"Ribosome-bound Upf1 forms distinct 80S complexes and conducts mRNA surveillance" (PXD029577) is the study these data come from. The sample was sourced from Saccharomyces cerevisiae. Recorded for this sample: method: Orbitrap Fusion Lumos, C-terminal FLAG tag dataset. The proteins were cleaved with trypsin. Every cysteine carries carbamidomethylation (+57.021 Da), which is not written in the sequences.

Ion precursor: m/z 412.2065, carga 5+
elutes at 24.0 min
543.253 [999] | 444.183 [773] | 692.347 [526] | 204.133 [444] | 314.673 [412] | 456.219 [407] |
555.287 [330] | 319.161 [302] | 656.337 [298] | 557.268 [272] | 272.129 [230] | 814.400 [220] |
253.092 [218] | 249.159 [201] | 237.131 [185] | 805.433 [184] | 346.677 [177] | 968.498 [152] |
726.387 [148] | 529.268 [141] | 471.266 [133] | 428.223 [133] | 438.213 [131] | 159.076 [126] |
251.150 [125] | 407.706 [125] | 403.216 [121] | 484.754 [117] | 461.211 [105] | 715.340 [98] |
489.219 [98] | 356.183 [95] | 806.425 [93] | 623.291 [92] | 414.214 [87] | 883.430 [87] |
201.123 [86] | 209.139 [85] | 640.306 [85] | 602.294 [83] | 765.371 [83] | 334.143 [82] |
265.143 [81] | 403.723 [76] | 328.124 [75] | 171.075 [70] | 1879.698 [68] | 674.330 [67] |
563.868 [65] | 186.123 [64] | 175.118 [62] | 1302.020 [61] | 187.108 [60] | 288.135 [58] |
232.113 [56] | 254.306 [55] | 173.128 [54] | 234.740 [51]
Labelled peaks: {"int TG": 159.076, "y(2)-18": 186.123, "y(2)-17": 187.108, "y(2)": 204.133, "int IH": 251.150, "int HD": 253.092, "b(5)^2": 272.129, "y(3)": 319.161, "y(6)^2": 346.677, "y(7)^2": 403.216, "b(8)^2": 407.706, "int YIH": 414.214, "b(4)": 428.223, "y(4)-18": 438.213, "int GRDD": 444.183, "y(4)": 456.219, "y(8)^2": 484.754, "int HVHD": 489.219, "b(5)": 543.253, "y(5)": 555.287, "b(6)": 656.337, "y(6)-18": 674.330, "y(6)": 692.347, "y(7)": 805.433, "b(8)": 814.400, "b(9)-18": 883.430, "y(8)": 968.498}
Proposed peptides:
1. VGRDDITGSSTYIHVHDGK, 99%
Modifications: none
Formula: C87H137N27O31
Precursor mass error: -0.6 ppm
Matched intensity: 67%
Backbone bonds with an ion: 11 of 18
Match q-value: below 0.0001
Species: Saccharomyces cerevisiae
Neutral mass: 2055.996 Da
Order taken from the database: V1-D4, T7-G8, S9-T11, G18-K19